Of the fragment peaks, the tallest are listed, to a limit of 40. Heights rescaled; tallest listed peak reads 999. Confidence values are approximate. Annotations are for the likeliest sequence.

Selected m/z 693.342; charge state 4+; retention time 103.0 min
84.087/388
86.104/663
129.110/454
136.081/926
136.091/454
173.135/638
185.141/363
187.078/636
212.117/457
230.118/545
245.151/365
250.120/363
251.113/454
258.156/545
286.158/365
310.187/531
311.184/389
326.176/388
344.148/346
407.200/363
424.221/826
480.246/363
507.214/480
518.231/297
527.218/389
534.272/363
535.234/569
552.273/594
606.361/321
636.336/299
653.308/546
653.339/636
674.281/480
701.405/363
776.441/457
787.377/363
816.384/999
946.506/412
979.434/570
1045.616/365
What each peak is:
310.187	y2
424.221	y3
552.273	y4
653.339	y5
816.384	y6
979.434	y7
776.441	b7
946.506	b9
1045.616	b10
407.200	y3-NH3
534.272	y4-H2O
535.234	y4-NH3
258.156	b2-H2O
701.405	b6-H2O
507.214	internal YTQN
Peptide: KFTQTIGIGVTSIGEGSDYYTQNYK (90%)
Elemental formula: C124H188N30O42
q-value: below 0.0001
Protein match: Oxygen-independent coproporphyrinogen III oxidase (hemN, Q9ZLH0)
Position in protein: 319-343
Protein's organism: Helicobacter pylori
Residues the ladder does not order: K1-G7, I8-G9, T11-D18, Y24-K25

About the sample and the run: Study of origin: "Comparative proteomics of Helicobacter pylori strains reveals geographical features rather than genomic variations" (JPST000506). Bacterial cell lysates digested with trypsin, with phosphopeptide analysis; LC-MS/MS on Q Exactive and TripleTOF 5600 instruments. Sample conditions: organism: Helicobacter pylori. Digest: trypsin.